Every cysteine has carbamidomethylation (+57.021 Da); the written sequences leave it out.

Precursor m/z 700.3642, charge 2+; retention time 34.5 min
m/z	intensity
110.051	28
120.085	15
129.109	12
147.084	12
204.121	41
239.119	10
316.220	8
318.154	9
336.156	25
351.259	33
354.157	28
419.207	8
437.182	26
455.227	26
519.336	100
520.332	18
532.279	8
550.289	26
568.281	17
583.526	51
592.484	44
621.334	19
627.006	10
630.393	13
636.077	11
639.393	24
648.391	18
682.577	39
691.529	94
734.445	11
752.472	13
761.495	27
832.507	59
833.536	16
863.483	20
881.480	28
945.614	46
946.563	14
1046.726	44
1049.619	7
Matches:
  ESHTLALEPAFGK 60%
Measured neutral mass: 1398.714 Da
Explained peaks: 568.28 [b5], 437.18 [b4-18]

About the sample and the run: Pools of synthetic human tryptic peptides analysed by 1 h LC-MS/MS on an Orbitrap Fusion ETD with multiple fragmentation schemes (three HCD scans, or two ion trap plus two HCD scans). The sample: run type: standard. Ions fragmented via HCD. Source: synthetic peptides.